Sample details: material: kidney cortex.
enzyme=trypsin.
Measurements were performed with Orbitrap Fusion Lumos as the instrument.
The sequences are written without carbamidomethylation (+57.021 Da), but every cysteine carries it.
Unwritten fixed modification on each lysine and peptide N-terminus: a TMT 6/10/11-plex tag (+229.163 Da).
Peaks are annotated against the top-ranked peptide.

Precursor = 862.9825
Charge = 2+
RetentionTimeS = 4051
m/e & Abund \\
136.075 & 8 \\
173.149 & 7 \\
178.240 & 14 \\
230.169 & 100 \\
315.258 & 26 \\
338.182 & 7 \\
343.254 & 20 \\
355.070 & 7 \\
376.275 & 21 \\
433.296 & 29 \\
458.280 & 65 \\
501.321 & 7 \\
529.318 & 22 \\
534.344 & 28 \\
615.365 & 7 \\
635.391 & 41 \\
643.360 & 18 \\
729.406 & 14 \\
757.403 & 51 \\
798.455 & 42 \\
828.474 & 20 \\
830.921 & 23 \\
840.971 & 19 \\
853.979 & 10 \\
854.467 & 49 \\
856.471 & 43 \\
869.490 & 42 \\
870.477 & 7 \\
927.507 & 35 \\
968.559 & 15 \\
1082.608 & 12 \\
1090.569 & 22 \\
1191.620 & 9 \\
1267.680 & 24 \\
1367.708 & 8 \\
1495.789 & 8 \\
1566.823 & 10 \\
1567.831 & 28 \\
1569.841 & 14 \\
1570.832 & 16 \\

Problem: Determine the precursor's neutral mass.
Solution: Take the m/z, subtract 1.00728, multiply what remains by 2, and you get 1723.950 Da.

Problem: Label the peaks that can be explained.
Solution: 376.275 y1 +K, 433.296 y2 +G, 534.344 y3 +T, 635.391 y4 +T, 798.455 y5 +Y, 869.490 y6 +A, 968.559 y7 +V, 1082.608 y8 +N, 1267.680 y10 +AN, 343.254 b1 +I, 458.280 b2 +D, 529.318 b3 +A, 643.360 b4 +N, 757.403 b5 +N, 856.471 b6 +V, 927.507 b7 +A, 1090.569 b8 +Y, 1191.620 b9 +T, 315.258 a1, 501.321 a3, 615.365 a4, 729.406 a5, 828.474 a6, 853.979 precursor-H2O++, 854.467 precursor-NH3++, 136.075 Imm-Y, 230.169 tag ion

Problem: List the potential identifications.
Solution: IDANNVAYTTGK (prob. 99%)

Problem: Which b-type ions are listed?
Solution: b1, b2, b3, b4, b5, b6, b7, b8 and b9.

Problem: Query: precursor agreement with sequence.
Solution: From the calculated m/z, 862.9828, an error of -0.3 ppm follows.

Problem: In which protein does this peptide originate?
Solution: gamma-butyrobetaine dioxygenase (BBOX1, A0ABI7XT10), residues 187 to 198.